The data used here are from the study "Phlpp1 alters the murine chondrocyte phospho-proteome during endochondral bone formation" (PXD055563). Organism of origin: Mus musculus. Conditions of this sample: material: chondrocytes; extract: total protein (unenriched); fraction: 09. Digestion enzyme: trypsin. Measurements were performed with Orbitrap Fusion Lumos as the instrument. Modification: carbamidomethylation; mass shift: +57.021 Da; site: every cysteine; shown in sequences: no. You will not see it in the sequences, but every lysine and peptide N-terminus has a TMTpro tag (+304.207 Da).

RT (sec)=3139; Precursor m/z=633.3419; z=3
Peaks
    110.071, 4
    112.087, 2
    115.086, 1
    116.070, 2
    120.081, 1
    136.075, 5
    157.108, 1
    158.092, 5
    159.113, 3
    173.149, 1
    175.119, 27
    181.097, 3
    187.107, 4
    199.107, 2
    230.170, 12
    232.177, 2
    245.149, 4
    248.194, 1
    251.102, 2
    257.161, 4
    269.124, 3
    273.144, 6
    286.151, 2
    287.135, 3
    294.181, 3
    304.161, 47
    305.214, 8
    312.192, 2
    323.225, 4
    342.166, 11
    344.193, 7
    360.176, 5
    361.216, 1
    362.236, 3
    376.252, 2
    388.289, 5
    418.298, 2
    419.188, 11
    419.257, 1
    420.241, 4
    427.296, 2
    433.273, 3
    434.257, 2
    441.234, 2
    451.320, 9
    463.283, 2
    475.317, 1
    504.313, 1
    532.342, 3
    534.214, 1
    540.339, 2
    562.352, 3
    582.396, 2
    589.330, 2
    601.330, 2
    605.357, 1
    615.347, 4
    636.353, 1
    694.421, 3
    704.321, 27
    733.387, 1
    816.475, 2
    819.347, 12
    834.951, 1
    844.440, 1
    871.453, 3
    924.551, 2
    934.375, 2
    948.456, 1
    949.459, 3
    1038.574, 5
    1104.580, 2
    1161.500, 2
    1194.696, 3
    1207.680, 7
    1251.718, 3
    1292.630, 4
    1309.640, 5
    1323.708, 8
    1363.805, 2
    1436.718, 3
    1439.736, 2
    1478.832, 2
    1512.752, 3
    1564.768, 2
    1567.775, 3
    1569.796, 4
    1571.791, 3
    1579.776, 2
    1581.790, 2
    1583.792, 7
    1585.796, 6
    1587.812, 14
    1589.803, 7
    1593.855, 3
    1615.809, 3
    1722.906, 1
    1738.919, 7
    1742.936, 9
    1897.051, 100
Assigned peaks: y1+ +R 175.119; y2+ +E 304.161; y3+ +D 419.188; y4+ +D 534.214; y6+ +GI 704.321; y7+ +D 819.347; y8+ +D 934.375; y10+ +NL 1161.500; b4++ 540.339; b5+ +D 1194.696; b6+ +G 1251.718; y1-H2O+ 157.108; y1-NH3+ 158.092; y2-H2O+ 286.151; y2-NH3+ 287.135; R-NH3 immonium 112.087; intact tag 305.214
Match: KNLDDGIDDER [0.99]
Elemental formula: C67[13C]14H134N18[15N]4O29; Theoretical neutral mass: 1897.0038 Da; Error: +0.0 ppm; Cleavages seen: 9 of 10; Peptide ends: one end was not made by the enzyme; Order taken from the database: N2-L3